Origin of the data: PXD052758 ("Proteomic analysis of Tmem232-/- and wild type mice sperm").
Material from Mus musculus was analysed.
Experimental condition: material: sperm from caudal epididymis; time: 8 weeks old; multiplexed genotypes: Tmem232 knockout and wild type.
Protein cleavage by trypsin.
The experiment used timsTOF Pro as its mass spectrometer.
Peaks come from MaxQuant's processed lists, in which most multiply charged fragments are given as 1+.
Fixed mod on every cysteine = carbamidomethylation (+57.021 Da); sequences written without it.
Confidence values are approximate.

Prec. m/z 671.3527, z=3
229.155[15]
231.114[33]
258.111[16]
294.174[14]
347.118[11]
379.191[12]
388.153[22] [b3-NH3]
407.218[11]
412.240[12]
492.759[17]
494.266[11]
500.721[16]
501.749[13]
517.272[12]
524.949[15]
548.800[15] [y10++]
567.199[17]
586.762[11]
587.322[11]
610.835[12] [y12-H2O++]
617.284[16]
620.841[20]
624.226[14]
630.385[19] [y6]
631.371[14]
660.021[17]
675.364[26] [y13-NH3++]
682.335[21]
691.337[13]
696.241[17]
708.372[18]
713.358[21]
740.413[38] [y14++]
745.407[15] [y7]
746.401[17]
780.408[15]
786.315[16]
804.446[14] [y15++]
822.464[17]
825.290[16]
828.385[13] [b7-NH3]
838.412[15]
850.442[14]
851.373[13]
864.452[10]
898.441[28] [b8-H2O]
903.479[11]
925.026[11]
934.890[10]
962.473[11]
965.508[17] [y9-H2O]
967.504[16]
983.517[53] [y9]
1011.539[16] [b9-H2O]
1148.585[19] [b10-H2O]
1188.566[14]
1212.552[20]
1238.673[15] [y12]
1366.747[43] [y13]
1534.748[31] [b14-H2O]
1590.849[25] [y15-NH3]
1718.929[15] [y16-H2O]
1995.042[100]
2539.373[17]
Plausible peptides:
#1 QFEQLQAAIHTDLGALEK, 90%
PTMs: none; Elemental formula: C89H142N24O29; Mass error: -0.6 ppm; Order not fixed by the main ion series: Q1-E3, H10-T11, L13-K18